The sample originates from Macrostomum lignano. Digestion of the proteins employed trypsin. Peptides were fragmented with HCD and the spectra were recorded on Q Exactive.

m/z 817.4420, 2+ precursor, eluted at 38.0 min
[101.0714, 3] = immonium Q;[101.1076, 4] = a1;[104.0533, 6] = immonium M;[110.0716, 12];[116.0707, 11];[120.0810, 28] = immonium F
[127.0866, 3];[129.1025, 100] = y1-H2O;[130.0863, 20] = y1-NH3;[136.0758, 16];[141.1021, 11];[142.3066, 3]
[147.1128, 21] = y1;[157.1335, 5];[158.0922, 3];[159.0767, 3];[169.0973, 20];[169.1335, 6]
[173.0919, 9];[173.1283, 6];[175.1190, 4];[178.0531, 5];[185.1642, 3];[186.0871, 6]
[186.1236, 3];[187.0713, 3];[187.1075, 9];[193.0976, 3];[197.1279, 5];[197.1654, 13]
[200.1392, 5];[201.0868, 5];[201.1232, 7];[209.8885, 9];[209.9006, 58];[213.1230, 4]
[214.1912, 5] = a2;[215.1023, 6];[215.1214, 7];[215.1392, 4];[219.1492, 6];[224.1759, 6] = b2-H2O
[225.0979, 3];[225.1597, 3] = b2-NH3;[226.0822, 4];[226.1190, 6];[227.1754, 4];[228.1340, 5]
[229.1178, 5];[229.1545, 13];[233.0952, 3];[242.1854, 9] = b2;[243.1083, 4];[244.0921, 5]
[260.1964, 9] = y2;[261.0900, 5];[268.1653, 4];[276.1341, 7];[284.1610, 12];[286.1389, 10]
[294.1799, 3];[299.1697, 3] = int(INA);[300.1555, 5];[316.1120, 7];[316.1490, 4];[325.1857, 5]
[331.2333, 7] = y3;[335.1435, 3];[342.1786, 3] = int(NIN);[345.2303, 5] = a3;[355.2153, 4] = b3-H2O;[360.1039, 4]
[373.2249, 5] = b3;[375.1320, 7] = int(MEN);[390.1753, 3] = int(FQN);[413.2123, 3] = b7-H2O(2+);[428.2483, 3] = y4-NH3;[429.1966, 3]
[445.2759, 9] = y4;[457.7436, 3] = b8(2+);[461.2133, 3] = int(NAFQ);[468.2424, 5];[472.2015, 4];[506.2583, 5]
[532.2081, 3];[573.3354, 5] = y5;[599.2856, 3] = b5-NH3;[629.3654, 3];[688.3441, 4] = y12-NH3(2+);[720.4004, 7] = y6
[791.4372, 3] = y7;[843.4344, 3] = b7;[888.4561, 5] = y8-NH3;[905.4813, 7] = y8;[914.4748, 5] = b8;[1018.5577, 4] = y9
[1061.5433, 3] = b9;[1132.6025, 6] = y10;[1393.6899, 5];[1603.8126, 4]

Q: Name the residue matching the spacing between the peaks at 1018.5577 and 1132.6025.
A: The gap equals 114.0448 and corresponds to asparagine (N), which has a residue mass of 114.0429.

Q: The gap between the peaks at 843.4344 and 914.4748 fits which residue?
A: The distance between the peaks is 71.0404, which fits the residue mass of alanine (A), 71.0371.

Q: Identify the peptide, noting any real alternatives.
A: KIMENINAFQNAIK
P(correct): 99%